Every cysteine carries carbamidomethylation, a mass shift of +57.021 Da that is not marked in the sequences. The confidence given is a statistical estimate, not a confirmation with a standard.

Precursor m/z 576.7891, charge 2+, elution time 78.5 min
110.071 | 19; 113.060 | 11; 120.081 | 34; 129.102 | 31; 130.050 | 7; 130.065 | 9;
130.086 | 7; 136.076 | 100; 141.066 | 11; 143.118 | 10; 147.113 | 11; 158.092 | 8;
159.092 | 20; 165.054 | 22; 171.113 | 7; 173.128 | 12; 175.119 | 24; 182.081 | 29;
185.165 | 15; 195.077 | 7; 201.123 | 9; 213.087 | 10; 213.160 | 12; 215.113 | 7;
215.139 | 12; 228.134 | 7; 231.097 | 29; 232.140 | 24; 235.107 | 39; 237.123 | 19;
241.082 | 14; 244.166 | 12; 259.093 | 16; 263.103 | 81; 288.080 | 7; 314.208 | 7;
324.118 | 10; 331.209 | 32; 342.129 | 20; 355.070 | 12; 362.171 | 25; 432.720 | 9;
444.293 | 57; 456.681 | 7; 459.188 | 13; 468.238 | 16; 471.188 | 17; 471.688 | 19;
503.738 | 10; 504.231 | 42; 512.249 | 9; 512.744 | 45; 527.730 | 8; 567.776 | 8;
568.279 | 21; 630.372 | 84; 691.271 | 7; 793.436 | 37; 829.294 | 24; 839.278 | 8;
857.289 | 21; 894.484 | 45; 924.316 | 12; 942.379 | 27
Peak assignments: 175.12: y1; 232.14: y2; 331.21: y3; 444.29: y4; 630.37: y5; 793.44: y6; 894.48: y7; 259.09: b2; 158.09: y1-NH3; 215.11: y2-NH3; 241.08: b2-H2O; 342.13: b3-H2O; 691.27: b5-H2O; 231.10: a2; 568.28: precursor-NH3(2+); 185.17: internal LV-CO; 213.16: internal LV; 136.08: immonium Y; 159.09: immonium W
Suggested sequence: EETYWLVGR (very high, 99%)
Chemical formula: C53H77N13O16; Calculated mass: 1151.5611 Da; Error: +2.2 ppm; Cleavages seen: 7 of 8; Observed mass: 1151.564 Da

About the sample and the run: The sample was obtained from Bos taurus. Rod outer segments in LiP buffer, calmodulin titration, 5 min proteinase K or water, boiled, deoxycholate, TCEP/iodoacetamide, trypsin/Lys-C, C18 cleanup; Easy-nLC 1200 C18 120 min gradient, Orbitrap Exploris 480, 41-window DIA; pooled DDA for library. The sample: material: rod outer segment membranes. The protease used was trypsin. These are HCD spectra acquired on Orbitrap Exploris 480.